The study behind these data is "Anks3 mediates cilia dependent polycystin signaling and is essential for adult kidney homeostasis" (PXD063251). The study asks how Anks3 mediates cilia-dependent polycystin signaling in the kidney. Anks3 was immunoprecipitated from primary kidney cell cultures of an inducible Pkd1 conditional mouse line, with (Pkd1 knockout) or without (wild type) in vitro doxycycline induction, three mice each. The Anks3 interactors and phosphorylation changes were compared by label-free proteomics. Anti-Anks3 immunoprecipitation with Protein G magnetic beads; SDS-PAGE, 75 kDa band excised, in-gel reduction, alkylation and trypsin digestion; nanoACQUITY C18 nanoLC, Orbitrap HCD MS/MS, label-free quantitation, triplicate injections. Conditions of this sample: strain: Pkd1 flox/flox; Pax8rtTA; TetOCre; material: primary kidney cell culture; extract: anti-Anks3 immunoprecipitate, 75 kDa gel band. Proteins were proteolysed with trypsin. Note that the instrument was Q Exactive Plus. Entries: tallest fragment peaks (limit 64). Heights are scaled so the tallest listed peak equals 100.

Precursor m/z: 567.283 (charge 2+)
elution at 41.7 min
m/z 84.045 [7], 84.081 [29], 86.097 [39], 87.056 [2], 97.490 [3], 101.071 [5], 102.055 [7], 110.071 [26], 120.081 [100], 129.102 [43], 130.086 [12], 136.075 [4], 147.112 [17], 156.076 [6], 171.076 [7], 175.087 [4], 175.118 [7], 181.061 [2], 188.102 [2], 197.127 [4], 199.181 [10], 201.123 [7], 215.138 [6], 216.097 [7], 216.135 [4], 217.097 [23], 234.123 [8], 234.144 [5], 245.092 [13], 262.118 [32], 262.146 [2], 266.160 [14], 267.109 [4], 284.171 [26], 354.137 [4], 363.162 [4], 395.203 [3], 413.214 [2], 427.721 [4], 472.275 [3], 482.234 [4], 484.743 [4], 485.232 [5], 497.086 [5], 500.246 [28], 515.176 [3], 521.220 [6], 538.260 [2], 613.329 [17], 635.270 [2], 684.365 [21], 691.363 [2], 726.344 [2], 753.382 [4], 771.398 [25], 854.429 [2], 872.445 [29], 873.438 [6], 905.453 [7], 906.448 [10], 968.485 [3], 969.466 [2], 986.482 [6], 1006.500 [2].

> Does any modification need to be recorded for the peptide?
No modification to report.

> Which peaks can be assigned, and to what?
147.112 [y1 +K], 284.171 [y2 +H], 413.214 [y3 +E], 500.246 [y4 +S], 613.329 [y5 +I], 684.365 [y6 +A], 771.398 [y7 +S], 872.445 [y8 +T], 986.482 [y9 +N], 262.118 [b2 +FN], 363.162 [b3 +T], 129.102 [y1-18], 130.086 [y1-17], 266.160 [y2-18], 395.203 [y3-18], 482.234 [y4-18], 753.382 [y7-18], 854.429 [y8-18], 427.721 [y8-18(2+)], 968.485 [y9-18], 969.466 [y9-17], 484.743 [y9-18(2+)], 245.092 [b2-17], 234.123 [a2], 188.102 [int NT-28], 201.123 [int IS], 216.097 [int NT], 267.109 [int EH], 354.137 [int SEH], 84.045 [immonium E-18], 84.081 [immonium K-17], 86.097 [immonium L/I], 87.056 [immonium N], 102.055 [immonium E], 110.071 [immonium H], 120.081 [immonium F]

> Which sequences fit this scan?
FNTSAISEHK, confident

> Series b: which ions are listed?
b2 and b3.

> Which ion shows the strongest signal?
The peak at m/z 120.081 is the ion immonium F, which here means the immonium ion of phenylalanine.

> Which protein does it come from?
Putative RNA polymerase II subunit B1 CTD phosphatase Rpap2 (Rpap2, Q8VC34), residues 309 to 318.